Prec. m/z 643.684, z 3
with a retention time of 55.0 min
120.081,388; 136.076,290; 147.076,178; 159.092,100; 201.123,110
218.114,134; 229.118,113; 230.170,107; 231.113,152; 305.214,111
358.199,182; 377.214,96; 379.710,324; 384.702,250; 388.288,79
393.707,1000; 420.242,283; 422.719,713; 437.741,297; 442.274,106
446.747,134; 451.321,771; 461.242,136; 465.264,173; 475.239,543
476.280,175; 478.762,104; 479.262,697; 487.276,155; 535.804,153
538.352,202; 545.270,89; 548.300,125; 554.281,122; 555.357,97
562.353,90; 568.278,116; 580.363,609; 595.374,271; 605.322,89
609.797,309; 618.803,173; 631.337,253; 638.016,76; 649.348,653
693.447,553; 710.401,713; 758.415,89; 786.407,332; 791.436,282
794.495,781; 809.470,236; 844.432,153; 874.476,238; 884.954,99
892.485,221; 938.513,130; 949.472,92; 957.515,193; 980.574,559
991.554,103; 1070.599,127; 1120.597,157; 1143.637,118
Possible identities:
1. [TMTpro]-N[Deamidated]GATHYWTLEK[TMTpro] | 98%
PTMs: a TMTpro tag on the N-terminus, deamidation on N1 and a TMTpro tag on K11
Chemical formula: C76[13C]14H135N17[15N]4O25
Monoisotopic mass: 1928.0289 Da
Share of listed intensity explained: 50%
Backbone bonds with an ion: 9 of 10
Order taken from the database: G2-A3
Fragment ions:
120.081,388 <?>; 136.076,290 <imm Y>; 147.076,178 <?>; 159.092,100 <imm W>; 201.123,110 <?>
218.114,134 <?>; 229.118,113 <?>; 230.170,107 <?>; 231.113,152 <?>; 305.214,111 <tag ion>
358.199,182 <?>; 377.214,96 <?>; 379.710,324 <?>; 384.702,250 <b5-H2O++>; 388.288,79 <?>
393.707,1000 <b5++>; 420.242,283 <b1>; 422.719,713 <?>; 437.741,297 <?>; 442.274,106 <?>
446.747,134 <?>; 451.321,771 <y1>; 461.242,136 <?>; 465.264,173 <?>; 475.239,543 <b6++>
476.280,175 <?>; 478.762,104 <?>; 479.262,697 <?>; 487.276,155 <?>; 535.804,153 <?>
538.352,202 <?>; 545.270,89 <?>; 548.300,125 <b3>; 554.281,122 <?>; 555.357,97 <?>
562.353,90 <y2-H2O>; 568.278,116 <b7++>; 580.363,609 <y2>; 595.374,271 <?>; 605.322,89 <?>
609.797,309 <b8-H2O++>; 618.803,173 <b8++>; 631.337,253 <b4-H2O>; 638.016,76 <?>; 649.348,653 <b4>
693.447,553 <y3>; 710.401,713 <?>; 758.415,89 <a5>; 786.407,332 <b5>; 791.436,282 <?>
794.495,781 <y4>; 809.470,236 <?>; 844.432,153 <?>; 874.476,238 <?>; 884.954,99 <?>
892.485,221 <?>; 938.513,130 <?>; 949.472,92 <b6>; 957.515,193 <?>; 980.574,559 <y5>
991.554,103 <?>; 1070.599,127 <?>; 1120.597,157 <?>; 1143.637,118 <y6>

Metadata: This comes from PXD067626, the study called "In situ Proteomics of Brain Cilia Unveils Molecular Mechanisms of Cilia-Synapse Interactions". The sample was obtained from Mus musculus. Streptavidin bead enrichment of biotinylated proteins, on-bead trypsin digestion, TMTpro labelling, pooling, high-pH reversed-phase fractionation (6 or 12 fractions); nanoLC on Accucore C18 with FAIMS on Orbitrap Exploris 480 or Ascend, HCD MS2. Conditions of this sample: extract: streptavidin-enriched biotinylated proteins; fraction: fraction 6. Protease used: trypsin. Fragmentation was done with HCD.